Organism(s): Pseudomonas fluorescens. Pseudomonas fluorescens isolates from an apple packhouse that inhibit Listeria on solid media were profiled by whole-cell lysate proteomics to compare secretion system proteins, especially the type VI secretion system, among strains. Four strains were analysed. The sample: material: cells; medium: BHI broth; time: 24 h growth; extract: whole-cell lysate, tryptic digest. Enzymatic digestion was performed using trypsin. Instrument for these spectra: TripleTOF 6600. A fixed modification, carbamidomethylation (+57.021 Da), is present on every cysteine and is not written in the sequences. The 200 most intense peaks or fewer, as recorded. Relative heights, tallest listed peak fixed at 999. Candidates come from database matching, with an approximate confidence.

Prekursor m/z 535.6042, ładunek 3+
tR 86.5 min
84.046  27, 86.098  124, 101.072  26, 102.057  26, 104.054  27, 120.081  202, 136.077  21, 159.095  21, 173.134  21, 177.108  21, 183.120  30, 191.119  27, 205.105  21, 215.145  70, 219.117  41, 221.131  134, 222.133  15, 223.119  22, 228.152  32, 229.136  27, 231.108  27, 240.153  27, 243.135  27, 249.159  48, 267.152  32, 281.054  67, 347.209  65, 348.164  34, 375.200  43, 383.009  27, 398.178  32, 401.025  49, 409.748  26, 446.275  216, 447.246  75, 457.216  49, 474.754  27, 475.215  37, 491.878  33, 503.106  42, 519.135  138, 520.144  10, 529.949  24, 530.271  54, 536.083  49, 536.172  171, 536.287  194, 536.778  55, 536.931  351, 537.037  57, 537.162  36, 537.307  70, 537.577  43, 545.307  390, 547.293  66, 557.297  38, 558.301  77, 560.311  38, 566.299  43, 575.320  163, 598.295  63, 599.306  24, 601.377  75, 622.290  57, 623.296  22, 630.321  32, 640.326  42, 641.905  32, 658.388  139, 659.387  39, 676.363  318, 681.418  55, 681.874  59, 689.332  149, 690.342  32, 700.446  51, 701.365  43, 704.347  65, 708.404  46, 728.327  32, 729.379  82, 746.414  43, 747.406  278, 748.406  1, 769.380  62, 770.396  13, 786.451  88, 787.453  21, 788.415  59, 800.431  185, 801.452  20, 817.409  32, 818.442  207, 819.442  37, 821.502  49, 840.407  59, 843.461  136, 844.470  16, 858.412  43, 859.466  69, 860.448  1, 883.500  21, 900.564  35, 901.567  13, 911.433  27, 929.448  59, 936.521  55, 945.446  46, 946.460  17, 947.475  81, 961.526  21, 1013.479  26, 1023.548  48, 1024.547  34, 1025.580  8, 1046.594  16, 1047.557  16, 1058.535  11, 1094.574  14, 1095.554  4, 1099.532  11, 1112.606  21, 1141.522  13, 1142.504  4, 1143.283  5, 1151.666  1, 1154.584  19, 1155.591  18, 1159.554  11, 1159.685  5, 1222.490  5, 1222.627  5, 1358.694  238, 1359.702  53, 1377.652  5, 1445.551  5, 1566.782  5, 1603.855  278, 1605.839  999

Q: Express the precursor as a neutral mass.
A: 1603.791 Da, obtained as 3 × (m/z − 1.00728).

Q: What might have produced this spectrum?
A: EISYFFAATEVTAR - near certain, 99%

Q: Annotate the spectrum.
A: y3 (347.21), y4 (446.28), y5 (575.32), y6 (676.36), y7 (747.41), y8 (818.44), b2 (243.14), b7 (858.41), b8 (929.45), y8-18 (800.43), y10-18 (1094.57), y10-17 (1095.55), y13-18^2 (729.38), b5-18 (622.29), b7-18 (840.41), b8-18 (911.43), b10-18 (1141.52), a1 (102.06), immonium E-18 (84.05), immonium L/I (86.10), immonium F (120.08), immonium Y (136.08), b5-18 iso1 (623.30), y7 iso1 (748.41), y8 iso1 (819.44)
Likely also present: TFGFMSDIEYLRK, charge 3, m/z 536.27; its peaks: y5 (708.40), y7 (936.52), y8 (1023.55), y11 (1358.69)